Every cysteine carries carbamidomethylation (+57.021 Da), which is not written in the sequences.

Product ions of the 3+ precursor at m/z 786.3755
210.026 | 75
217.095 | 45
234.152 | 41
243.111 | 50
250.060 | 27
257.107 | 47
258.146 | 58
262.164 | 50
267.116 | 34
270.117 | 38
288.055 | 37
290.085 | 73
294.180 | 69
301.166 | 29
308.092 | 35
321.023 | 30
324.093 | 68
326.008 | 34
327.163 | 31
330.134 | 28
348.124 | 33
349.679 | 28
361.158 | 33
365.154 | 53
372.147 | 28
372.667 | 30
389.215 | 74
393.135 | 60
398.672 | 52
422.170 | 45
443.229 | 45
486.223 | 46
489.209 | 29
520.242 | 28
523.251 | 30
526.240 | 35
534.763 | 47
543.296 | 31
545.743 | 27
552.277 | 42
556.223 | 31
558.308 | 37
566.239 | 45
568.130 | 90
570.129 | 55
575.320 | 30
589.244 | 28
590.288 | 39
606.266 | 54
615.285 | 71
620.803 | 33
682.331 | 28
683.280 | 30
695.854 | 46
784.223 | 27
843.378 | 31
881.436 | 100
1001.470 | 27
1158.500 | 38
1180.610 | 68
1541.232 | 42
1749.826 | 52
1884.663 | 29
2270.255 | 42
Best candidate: VEQNICNLLNDYTDLYNQK, toss-up
Measured neutral mass: 2356.105 Da
Matched peaks:
- 389.215: y3
- 552.277: y4
- 881.436: y7
- 258.146: y2-NH3

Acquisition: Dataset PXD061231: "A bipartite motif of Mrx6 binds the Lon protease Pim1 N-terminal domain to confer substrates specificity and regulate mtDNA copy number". Source organism: Saccharomyces cerevisiae. Conditions of this sample: material: mitochondria. Digestion was done with trypsin. Measured on impact II. Fragment peaks have been charge-reduced to 1+ wherever their charge could be determined.